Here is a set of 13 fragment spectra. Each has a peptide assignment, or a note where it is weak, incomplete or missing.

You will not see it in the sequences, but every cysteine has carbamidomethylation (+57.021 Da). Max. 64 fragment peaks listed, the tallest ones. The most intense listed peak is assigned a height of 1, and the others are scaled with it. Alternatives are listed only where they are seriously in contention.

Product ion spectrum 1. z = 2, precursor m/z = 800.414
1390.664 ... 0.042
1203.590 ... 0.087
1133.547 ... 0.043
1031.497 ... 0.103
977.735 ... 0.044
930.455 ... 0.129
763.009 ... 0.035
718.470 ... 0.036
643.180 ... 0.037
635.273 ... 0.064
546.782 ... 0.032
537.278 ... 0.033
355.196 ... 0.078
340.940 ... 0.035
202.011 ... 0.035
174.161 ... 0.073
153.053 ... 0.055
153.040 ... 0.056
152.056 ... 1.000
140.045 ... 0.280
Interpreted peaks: 930.46 is y8, 1031.50 is y9, 1203.59 is y11
Suggested sequence: IPSVATTPTEELEGR
Estimated confidence: possible, 60%
Competing matches: none

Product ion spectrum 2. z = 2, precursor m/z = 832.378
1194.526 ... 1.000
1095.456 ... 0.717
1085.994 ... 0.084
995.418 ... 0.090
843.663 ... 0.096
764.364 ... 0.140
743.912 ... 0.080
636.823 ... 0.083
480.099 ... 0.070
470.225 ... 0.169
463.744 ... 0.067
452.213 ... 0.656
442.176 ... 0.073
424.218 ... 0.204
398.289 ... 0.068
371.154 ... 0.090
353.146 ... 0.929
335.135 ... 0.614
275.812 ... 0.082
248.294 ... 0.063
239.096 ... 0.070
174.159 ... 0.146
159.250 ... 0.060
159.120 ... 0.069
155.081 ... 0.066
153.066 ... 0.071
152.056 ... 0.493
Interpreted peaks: 1194.53 is y10, 353.15 is b4-H2O, 1095.46 is y9, 452.21 is b5-H2O, 470.23 is b5, 764.36 is y6, 371.15 is b4, 155.08 is a2
Suggested sequence: [-17.0265]-QASTVVSDELCNTEK
Estimated confidence: probable, 90%
Competing matches: none
Modified residues: cyclisation to pyroglutamate on the N-terminus; Organism: Caenorhabditis elegans

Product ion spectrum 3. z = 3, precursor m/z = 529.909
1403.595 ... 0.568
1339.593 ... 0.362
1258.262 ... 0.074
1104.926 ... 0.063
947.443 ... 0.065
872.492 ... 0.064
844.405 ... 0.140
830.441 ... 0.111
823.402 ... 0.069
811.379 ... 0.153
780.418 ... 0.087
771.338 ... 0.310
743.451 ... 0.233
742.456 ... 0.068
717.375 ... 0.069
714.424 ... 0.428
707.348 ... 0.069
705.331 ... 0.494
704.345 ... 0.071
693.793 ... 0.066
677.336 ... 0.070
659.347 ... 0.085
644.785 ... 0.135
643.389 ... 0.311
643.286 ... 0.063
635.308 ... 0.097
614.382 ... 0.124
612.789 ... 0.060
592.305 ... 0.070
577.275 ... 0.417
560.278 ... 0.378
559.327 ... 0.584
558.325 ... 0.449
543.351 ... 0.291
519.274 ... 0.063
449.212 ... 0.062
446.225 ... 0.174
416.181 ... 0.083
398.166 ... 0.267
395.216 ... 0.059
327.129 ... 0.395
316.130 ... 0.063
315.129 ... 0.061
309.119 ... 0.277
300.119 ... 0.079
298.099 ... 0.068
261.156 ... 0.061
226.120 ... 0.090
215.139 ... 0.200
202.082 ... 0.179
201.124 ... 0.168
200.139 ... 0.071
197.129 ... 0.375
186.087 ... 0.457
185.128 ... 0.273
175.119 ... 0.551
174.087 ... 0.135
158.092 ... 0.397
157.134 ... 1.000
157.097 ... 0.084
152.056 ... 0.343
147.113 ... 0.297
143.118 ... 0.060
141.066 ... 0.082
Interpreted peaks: 157.13 is a2, 1403.60 is y11, 175.12 is y1, 158.09 is y1-NH3, 1339.59 is y11-CH4SO, 185.13 is b2, 844.41 is y7, 644.79 is y10^2+, 416.18 is b7^2+, 693.79 is y11-NH3^2+, 612.79 is y10-CH4SO^2+, 395.22 is y3-CH4SO
Suggested sequence: ALDFCHSQGIM[+15.9949]HR
Estimated confidence: probable, 90%
Competing matches: none
Modified residues: oxidation on M11; Organism: Caenorhabditis elegans

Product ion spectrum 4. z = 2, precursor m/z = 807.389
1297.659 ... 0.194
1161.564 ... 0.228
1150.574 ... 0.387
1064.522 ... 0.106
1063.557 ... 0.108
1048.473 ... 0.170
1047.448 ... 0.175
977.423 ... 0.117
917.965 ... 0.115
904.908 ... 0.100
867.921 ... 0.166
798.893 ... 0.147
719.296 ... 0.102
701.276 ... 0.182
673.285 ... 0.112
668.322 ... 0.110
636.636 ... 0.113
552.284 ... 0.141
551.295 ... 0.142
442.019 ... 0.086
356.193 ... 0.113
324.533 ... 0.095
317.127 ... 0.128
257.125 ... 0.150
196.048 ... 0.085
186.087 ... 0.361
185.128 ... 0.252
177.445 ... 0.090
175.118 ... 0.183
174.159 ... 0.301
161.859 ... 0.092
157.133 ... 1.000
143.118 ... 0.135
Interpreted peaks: 1150.57 is y10, 186.09 is b2, 1297.66 is y11, 175.12 is y1, 798.89 is p-NH3^2+, 551.30 is y4, 317.13 is b3, 1063.56 is y9, 719.30 is b7-NH3
Suggested sequence: QGMFSNADVLFQTR
Estimated confidence: probable, 90%
Competing matches: none
Modified residues: none; Organism: Caenorhabditis elegans

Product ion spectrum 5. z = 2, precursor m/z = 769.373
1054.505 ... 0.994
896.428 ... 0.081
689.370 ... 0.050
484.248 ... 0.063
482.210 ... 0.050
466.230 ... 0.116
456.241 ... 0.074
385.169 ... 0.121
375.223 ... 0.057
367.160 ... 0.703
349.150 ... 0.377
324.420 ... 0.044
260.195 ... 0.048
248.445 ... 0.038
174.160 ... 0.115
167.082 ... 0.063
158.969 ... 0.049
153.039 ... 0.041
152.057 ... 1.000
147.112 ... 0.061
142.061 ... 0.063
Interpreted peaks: 1054.51 is y9, 367.16 is b4-H2O, 385.17 is b4, 466.23 is b5-H2O, 896.43 is y7, 456.24 is a5, 484.25 is b5, 147.11 is y1, 375.22 is y3, 260.20 is y2
Suggested sequence: [-17.0265]-QATTVGTYTEQDLK
Estimated confidence: probable, 90%
Competing matches: none
Modified residues: cyclisation to pyroglutamate on the N-terminus; Organism: Caenorhabditis elegans

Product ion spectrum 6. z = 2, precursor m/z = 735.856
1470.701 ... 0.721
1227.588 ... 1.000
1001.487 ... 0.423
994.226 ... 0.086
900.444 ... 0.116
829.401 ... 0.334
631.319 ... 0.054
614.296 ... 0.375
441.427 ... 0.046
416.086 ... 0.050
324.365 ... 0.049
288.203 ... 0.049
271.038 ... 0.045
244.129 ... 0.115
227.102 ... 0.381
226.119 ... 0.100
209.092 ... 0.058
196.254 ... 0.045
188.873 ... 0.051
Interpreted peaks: 1227.59 is y10, 1470.70 is p, 1001.49 is y8, 227.10 is b2-NH3, 614.30 is y10^2+, 829.40 is y6, 900.44 is y7, 244.13 is b2, 226.12 is b2-H2O
Suggested sequence: KDPETAFSLFCR
Estimated confidence: probable, 90%
Competing matches: none
Modified residues: only the fixed ones; Organism: Caenorhabditis elegans

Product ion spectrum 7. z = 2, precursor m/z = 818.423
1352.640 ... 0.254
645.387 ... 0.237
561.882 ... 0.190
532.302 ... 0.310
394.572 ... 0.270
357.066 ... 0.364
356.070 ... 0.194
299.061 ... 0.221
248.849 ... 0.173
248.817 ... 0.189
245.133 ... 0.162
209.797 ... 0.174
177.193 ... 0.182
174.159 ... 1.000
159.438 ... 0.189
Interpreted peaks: 532.30 is y5, 1352.64 is y12, 645.39 is y6
Suggested sequence: LGLGGDYEWISAVQK
Estimated confidence: possible, 60%
Competing matches: none

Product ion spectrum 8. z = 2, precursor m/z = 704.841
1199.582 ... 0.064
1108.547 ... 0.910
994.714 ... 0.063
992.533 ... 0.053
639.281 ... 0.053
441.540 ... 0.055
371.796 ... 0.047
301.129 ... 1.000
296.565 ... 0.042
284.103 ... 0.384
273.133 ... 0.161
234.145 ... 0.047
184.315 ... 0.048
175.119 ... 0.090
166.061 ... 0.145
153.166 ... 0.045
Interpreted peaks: 301.13 is b2, 1108.55 is y10, 273.13 is a2, 234.15 is y2
Suggested sequence: YHPFDVESTVSK
Estimated confidence: possible, 60%
Competing matches: none

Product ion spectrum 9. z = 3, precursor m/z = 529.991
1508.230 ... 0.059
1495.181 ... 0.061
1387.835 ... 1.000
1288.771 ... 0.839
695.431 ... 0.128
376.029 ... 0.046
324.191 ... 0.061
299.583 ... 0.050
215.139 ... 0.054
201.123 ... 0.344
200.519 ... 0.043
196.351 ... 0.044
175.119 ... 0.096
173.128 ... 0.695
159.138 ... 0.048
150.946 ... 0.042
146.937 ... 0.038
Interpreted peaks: 1387.84 is y12, 1288.77 is y11, 173.13 is a2, 201.12 is b2, 175.12 is y1, 215.14 is internal LT
Suggested sequence: SIVSLTTRPVVFLR
Estimated confidence: possible, 60%
Competing matches: none

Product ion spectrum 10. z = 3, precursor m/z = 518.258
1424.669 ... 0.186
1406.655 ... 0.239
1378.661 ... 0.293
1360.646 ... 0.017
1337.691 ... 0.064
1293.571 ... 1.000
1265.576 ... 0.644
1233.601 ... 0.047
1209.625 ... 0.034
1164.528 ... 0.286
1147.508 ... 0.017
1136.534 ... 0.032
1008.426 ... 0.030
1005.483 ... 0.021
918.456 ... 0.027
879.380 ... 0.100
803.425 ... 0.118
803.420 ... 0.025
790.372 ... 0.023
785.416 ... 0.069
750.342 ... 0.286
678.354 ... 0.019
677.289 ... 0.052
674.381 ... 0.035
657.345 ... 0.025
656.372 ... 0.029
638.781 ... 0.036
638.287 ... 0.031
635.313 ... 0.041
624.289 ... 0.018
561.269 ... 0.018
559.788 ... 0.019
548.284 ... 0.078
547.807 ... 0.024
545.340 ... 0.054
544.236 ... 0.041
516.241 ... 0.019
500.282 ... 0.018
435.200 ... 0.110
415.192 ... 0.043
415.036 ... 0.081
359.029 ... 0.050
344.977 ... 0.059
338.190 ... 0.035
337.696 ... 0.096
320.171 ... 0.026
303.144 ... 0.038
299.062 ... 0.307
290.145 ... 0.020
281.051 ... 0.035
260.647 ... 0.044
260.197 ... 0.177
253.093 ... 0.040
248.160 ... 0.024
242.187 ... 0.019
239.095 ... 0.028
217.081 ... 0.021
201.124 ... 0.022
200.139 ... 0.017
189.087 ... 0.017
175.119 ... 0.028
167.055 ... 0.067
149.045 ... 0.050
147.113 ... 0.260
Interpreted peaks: 1293.57 is b10, 1265.58 is a10, 1378.66 is a11, 750.34 is b6, 1164.53 is b9, 147.11 is y1, 1406.66 is b11, 260.20 is y2, 803.43 is y6, 435.20 is b3, 879.38 is b7, 337.70 is y5^2+, 548.28 is b4, 785.42 is y6-H2O, 545.34 is y4, 1233.60 is y10, 415.19 is internal EER, 635.31 is b5, 544.24 is internal EERE, 303.14 is b2-NH3, 638.78 is b10-NH3^2+, 674.38 is y5, 1136.53 is a9, 638.29 is b10-H2O^2+, 1008.43 is b8, 656.37 is y5-H2O, 918.46 is y7, 320.17 is b2, 201.12 is internal LS, 1005.48 is y8, 559.79 is y9^2+, 242.19 is y2-H2O, 1147.51 is b9-NH3
Suggested sequence: YRDLSDEEREIK
Estimated confidence: confident, 99%
Competing matches: none
Modified residues: none; Organism: Caenorhabditis elegans

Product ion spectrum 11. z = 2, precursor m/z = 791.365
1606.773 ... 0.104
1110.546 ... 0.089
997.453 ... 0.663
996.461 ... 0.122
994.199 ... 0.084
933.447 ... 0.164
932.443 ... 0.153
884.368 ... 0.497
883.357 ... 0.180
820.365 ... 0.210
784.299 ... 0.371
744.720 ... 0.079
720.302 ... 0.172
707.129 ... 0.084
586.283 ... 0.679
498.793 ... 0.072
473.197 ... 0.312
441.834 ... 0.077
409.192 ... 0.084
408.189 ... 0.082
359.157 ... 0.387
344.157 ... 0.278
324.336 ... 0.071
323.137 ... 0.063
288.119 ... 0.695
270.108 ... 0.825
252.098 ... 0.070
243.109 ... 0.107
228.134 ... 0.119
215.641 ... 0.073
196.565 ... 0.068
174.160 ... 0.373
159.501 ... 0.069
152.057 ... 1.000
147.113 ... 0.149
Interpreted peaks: 270.11 is b3-H2O, 288.12 is b3, 586.28 is b6, 359.16 is b4, 784.30 is y6, 473.20 is b5, 344.16 is internal TGAN, 883.36 is y7, 720.30 is y6-CH4SO, 147.11 is y1, 996.46 is y8, 228.13 is internal NL, 243.11 is internal GAN, 1110.55 is b11-CH4SO, 408.19 is y3
Suggested sequence: [+42.0106]-STGANLLVM[+15.9949]NDTCK
Estimated confidence: confident, 99%
Competing matches: none
Modified residues: acetylation on the N-terminus and oxidation on M9; Organism: Caenorhabditis elegans

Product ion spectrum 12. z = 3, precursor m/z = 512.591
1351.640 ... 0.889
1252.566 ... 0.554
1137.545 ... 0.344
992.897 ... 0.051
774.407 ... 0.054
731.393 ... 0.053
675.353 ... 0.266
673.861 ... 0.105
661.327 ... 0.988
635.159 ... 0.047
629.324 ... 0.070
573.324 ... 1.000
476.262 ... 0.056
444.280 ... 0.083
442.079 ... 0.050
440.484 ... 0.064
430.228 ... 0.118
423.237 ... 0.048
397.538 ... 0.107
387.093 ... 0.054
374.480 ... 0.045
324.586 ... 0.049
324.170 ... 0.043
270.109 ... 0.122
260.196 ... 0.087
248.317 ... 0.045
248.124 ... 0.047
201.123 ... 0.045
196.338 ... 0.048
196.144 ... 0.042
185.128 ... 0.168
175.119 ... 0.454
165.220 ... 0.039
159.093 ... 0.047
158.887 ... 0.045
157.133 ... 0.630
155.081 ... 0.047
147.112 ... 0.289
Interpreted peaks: 1351.64 is y10, 157.13 is a2, 1252.57 is y9, 175.12 is y1, 1137.55 is y8, 185.13 is b2, 430.23 is y6^2+, 159.09 is immonium W
Suggested sequence: ALVDYDEWNRVR
Estimated confidence: probable, 90%
Competing matches: none
Modified residues: none; Organism: Caenorhabditis elegans

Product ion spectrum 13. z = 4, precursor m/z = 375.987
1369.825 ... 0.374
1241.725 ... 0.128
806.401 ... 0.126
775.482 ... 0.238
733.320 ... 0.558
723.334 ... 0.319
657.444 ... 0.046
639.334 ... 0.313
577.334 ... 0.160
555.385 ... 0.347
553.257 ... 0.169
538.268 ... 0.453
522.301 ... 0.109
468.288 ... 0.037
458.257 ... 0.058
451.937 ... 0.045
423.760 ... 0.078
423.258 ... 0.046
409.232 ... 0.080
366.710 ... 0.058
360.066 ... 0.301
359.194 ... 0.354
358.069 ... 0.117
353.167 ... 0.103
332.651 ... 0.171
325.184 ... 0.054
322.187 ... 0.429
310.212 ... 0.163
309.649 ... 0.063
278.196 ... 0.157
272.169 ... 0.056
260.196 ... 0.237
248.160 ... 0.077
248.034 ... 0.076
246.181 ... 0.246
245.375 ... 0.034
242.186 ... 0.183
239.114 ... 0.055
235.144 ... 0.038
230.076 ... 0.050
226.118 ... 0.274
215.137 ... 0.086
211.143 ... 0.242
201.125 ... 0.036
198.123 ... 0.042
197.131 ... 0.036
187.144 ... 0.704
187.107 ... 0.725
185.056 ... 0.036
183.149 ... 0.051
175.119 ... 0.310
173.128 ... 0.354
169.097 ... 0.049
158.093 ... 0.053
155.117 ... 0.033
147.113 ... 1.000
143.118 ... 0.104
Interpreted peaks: 147.11 is y1, 1369.83 is y13-H2O, 173.13 is y3^2+, 555.39 is y5, 246.18 is y2, 775.48 is y7-H2O, 242.19 is b2, 310.21 is internal PLV, 278.20 is y5^2+, 1241.73 is y12-H2O, 522.30 is b10^2+, 423.76 is y8-H2O^2+, 325.18 is internal PQV, 423.26 is b8^2+, 468.29 is y9^2+
Suggested sequence: LKPQVAAHTPLVVK
Estimated confidence: confident, 99%
Competing matches: none
Modified residues: none; Organism: Caenorhabditis elegans

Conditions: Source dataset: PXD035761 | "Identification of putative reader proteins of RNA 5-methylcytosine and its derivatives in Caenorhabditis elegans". Species sampled: Caenorhabditis elegans. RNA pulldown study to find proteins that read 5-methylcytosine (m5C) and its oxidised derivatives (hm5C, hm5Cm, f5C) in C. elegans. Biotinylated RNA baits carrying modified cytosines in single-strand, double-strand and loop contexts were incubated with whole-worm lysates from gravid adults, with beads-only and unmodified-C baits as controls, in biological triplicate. Whole-worm lysate pulldown with biotinylated modified RNA baits; TCEP reduction, iodoacetamide alkylation, Lys-C/trypsin digestion, C18 desalting; nano RP-LC (50 cm EASY-Spray C18, 4 h gradient) on Q Exactive, DDA top-15 HCD; MaxQuant, iBAQ. The digesting enzyme was trypsin. Which instrument? Q Exactive. The software merged each recognised isotope cluster into one peak at charge 1.